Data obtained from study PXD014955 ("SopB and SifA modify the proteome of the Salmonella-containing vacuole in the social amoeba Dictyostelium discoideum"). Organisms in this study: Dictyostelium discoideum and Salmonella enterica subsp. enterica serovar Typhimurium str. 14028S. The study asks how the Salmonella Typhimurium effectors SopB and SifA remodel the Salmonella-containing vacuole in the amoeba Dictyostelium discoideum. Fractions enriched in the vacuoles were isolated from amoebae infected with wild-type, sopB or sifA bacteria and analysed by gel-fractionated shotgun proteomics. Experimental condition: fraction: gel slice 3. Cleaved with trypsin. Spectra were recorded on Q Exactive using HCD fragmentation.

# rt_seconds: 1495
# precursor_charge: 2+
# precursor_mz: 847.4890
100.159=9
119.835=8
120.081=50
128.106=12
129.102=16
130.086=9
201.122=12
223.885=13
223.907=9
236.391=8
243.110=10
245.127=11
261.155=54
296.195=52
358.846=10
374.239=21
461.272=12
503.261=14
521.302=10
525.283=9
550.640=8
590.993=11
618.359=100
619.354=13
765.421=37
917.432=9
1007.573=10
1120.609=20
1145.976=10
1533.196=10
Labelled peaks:
261.155,y(2)
374.239,y(3)
521.302,y(4)
618.359,y(5)
765.421,y(6)
1120.609,y(9)
201.122,b(2)
461.272,b(4)
129.102,y(1)-H2O
130.086,y(1)-NH3
296.195,b(3)-H2O
243.110,internal-NQ
245.127,internal-FP
503.261,internal-FLNQ
120.081,Imm-F
Interpretation: VTLFLNQIFPFINK
Certainty: 0.99
Modified residues: none; Elemental formula: C84H128N18O19; Calculated mass: 1692.9603 Da; Precursor mass error: +1.8 ppm; Matched intensity: 74%; Bonds covered: 8 of 13; Protein match: E3 ubiquitin-protein ligase listerin (rnf160, Q555H8); Taxon: Dictyostelium discoideum; Stretches of unproven order: V1-T2, L3-F4, N6-I8, N13-K14